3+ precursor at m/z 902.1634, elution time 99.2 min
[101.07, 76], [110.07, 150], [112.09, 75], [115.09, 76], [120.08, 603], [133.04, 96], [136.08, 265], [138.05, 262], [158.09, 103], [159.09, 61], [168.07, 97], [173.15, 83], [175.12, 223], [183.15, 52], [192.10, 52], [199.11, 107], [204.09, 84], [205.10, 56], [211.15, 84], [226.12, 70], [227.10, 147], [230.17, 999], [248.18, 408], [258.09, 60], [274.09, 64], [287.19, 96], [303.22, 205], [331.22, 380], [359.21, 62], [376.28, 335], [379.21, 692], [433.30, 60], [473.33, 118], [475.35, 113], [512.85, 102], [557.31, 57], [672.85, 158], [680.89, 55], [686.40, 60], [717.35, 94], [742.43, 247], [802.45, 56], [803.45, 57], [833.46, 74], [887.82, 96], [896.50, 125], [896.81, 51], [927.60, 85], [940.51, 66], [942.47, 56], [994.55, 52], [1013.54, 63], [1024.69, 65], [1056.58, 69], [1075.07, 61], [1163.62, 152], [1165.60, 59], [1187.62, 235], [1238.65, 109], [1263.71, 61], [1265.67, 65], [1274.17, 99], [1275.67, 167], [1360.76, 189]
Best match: (tmt)-TPEC(cam)PAGFVRPPLIIFSVDGFR
Chance of being right: 70%
Also possible: none close
Precursor neutral mass: 2703.468 Da
Peaks accounted for: 112.09 = imm. R-NH3, 120.08 = imm. F, 133.04 = imm. C(cam), 158.09 = y1-NH3, 175.12 = y1, 226.12 = PAG internal, 230.17 = intact tag, 303.22 = a1, 331.22 = b1, 379.21 = y3, 557.31 = b3, 672.85 = b10++, 680.89 = y12++, 717.35 = b4, 994.55 = y18++, 1056.58 = b17++, 1163.62 = b19++, 1187.62 = y21++, 1263.71 = y11, 1265.67 = b21++, 1360.76 = y12

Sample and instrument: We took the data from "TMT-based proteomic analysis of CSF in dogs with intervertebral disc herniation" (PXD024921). The biological material was derived from Canis lupus familiaris. Conditions of this sample: material: cerebrospinal fluid; multiplexed groups: intervertebral disc herniation and healthy control, with pooled internal standard. The proteins underwent trypsin digestion. The mass spectrometer was Q Exactive Plus.